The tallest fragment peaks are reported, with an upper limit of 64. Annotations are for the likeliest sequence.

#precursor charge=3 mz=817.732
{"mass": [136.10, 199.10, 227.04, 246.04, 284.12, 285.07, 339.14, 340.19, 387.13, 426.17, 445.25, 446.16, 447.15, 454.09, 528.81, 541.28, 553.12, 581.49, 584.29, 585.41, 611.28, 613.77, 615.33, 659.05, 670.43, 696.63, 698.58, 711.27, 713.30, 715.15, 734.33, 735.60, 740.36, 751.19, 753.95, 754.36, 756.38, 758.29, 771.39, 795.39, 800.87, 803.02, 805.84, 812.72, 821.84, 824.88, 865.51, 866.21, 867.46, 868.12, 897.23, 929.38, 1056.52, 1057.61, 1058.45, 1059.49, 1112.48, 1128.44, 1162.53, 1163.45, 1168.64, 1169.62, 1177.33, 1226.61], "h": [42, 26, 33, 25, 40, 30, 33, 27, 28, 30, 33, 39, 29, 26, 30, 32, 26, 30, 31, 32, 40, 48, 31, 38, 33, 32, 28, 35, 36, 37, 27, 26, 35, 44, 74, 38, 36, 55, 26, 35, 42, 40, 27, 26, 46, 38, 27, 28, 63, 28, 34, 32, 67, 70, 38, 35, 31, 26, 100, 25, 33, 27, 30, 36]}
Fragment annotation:
ion	m/z
y11+	1226.61
y12++	670.43
y20+++	756.38
b3+	284.12
b7+	754.36
b8+	867.46
b10+	1112.48
b14++	734.33
y11++ or b11++	613.77
immonium Y	136.10
Plausible peptides:
#1 IAVAHDFIMNLPSGYNTM[Oxidation]VGER: 0.90
Mods: oxidation on M18
Explained intensity: 17%
Bond coverage: 7 of 21
From protein: Cyclic nucleotide-regulated ABC bacteriocin/lantibiotic exporters (Tery_1352, Q116A9)
Residues: 872-893
Organism: Trichodesmium erythraeum
Neutral mass: 2450.174 Da
Stretches of unproven order: I1-A2, A4-F7, M9-N10, P12-G14, Y15-R22

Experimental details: Species: Trichodesmium erythraeum IMS101. The sample: strain: IMS101. The proteins had been digested by trypsin. Instrument = Orbitrap Fusion. Fragment m/z values are accurate only to about 0.5.